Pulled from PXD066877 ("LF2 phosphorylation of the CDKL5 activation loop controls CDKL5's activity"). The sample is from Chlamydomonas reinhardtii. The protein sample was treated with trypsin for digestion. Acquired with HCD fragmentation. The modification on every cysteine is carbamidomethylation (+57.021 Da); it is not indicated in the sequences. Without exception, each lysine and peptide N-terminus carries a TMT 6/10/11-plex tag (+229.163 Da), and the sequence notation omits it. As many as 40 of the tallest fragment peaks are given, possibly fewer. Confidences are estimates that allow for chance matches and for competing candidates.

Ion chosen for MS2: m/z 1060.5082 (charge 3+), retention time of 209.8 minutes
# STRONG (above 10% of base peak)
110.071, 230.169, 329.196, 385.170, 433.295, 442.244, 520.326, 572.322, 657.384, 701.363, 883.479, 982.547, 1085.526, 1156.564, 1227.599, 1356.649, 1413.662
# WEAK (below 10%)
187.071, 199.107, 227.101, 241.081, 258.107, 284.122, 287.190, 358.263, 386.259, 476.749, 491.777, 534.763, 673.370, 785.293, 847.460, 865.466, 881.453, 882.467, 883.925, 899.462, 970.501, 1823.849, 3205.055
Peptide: GVGEEPTADAAEGPEGGGEEEVPEHSGK 0.99
Molecular formula: C127[13C]8H209N33[15N]2O53 | Monoisotopic mass: 3178.4944 Da | Backbone bonds with an ion: 16 of 27 | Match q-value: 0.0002 | From protein: Uncharacterized protein (CHLRE_06g308650v5, A0A2K3DRI4) | Location: 169-196 | Species: Chlamydomonas reinhardtii
Fragment matches:
y2 +GK 433.295
y3 +S 520.326
y4 +H 657.384
y4(2+) 329.196
y6 +PE 883.479
y6(2+) 442.244
y7 +V 982.547
y7(2+) 491.777
y15(2+) 883.925
y16 +G 1823.849
b1 +G 287.190
b2 +V 386.259
b4 +GE 572.322
b5 +E 701.363
b7 +PT 899.462
b8 +A 970.501
b9 +D 1085.526
b10 +A 1156.564
b11 +A 1227.599
b12 +E 1356.649
b13 +G 1413.662
y6-H2O 865.466
b7-H2O 881.453
a2 358.263
a5 673.370
internal GE 187.071
internal PT 199.107
internal EP 227.101
internal ADA 258.107
internal EGP 284.122
internal PTAD 385.170
imm H 110.071
cleaved tag 230.169